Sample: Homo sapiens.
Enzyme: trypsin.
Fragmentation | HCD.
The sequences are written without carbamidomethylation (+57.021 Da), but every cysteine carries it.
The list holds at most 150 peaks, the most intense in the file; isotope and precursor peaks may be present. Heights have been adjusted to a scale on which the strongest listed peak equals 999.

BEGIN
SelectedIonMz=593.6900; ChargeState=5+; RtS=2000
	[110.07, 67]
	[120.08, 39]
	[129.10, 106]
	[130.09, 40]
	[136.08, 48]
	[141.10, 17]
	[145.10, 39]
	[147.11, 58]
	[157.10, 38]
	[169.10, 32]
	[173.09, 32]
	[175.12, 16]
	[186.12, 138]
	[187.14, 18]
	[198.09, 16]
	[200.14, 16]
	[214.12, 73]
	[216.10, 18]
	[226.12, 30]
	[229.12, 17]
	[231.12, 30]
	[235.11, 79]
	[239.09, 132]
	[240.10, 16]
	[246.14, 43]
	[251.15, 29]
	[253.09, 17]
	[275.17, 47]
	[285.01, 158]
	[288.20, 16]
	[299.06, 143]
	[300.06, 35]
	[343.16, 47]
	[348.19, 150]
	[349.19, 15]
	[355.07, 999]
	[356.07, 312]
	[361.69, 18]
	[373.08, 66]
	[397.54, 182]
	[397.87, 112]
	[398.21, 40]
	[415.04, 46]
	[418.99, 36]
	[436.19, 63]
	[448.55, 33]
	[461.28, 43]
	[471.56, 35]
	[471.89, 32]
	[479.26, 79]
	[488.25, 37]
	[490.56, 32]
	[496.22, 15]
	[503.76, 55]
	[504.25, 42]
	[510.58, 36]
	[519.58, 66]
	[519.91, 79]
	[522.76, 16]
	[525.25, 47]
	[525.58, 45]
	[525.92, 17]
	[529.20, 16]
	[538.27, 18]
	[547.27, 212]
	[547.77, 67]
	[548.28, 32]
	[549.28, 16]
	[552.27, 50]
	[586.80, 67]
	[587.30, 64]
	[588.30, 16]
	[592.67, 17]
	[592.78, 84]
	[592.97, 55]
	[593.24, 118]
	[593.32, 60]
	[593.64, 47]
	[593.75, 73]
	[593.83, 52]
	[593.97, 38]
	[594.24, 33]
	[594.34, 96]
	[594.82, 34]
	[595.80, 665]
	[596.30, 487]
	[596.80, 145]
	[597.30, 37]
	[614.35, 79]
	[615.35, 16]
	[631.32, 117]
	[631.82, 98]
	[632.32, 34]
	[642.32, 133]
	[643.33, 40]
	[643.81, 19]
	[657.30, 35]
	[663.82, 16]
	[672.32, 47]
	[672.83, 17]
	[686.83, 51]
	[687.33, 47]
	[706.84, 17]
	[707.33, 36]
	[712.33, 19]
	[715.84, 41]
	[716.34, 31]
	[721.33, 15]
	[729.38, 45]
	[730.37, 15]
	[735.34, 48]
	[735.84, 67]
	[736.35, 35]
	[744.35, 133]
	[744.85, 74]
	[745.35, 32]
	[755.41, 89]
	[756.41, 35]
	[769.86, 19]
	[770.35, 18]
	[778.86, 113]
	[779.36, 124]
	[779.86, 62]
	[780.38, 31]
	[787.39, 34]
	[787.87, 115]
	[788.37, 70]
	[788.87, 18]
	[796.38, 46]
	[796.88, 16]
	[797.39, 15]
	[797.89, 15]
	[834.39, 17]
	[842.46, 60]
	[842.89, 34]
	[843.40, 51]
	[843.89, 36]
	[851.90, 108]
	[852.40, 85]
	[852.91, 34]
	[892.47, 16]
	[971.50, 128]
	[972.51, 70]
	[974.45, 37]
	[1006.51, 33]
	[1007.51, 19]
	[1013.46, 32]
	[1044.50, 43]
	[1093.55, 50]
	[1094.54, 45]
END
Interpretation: DKHDLLQGHQNGSGSQAPSGGHLYGFGAK isolated at M+1 (fairly confident, 90%)
Modified residues: none | Molecular formula: C127H191N41O42 | Intensity explained: 52% | Cleavages seen: 19 of 28 | Protein: Zinc finger protein 608 (ZNF608, Q9ULD9) | Position in protein: 213-241 | Taxon: Homo sapiens
Identified fragments:
* 595.80 = y12(2+)
* 596.30 = y12(2+)+i
* 547.27 = y11(2+)
* 397.54 = y12(3+)
* 596.80 = y12(2+)+2i
* 744.35 = b14(2+)
* 642.32 = y6
* 779.36 = b15-17(2+)
* 631.32 = y13(2+)
* 787.87 = b15(2+)
* 778.86 = b15-18(2+)
* 397.87 = y12(3+)+i
* 851.90 = b16(2+)
* 129.10 = y1-18
* 631.82 = y13(2+)+i
* 755.41 = y7
* 852.40 = b16(2+)+i
* 479.26 = y5
* 744.85 = b14(2+)+i
* 788.37 = b15(2+)+i
* 110.07 = Imm-H
* 586.80 = b10(2+)
* 547.77 = y11(2+)+i
* 735.84 = b14-17(2+)
* 587.30 = b10(2+)+i
* 436.19 = int. PSGGH
* 779.86 = b15-17(2+)+i
* 147.11 = y1
* 503.76 = y10(2+)
* 686.83 = y14-17(2+)
* 843.40 = b16-18(2+)+i
* 1093.55 = y11
* 136.08 = Imm-Y
* 735.34 = b14-18(2+)
* 275.17 = y3
* 687.33 = y14-17(2+)+i
* 672.32 = b12(2+)
* 715.84 = b13(2+)
* 130.09 = y1-17
* 398.21 = y12(3+)+2i
* 643.33 = y6+i
* 120.08 = Imm-F
* 597.30 = y12(2+)+3i
* 707.33 = b13-17(2+)
* 736.35 = b14-17(2+)+i
* 756.41 = y7+i
* 852.91 = b16(2+)+2i
* 842.89 = b16-18(2+)
* 632.32 = y13(2+)+2i
* 1006.51 = y10
* 448.55 = b12(3+)
* 548.28 = y11(2+)+2i
* 169.10 = int. AP
* 745.35 = b14(2+)+2i
* 716.34 = b13(2+)+i
* 226.12 = b2-18
* 251.15 = int. HL
* 1007.51 = y10+i
* 643.81 = b11(2+)
* 788.87 = b15(2+)+2i
* 216.10 = int. SQ
* 538.27 = y11-18(2+)
* 361.69 = b6(2+)
* 141.10 = int. AP-28
* 672.83 = b12(2+)+i
* 229.12 = int. DL
* 253.09 = int. HD
* 706.84 = b13-18(2+)
* 198.09 = int. SQ-18
* 549.28 = int. PSGGHL
* 892.47 = y8
* 200.14 = y2-18
* 663.82 = b12-17(2+)
* 522.76 = b9(2+)
* 496.22 = b4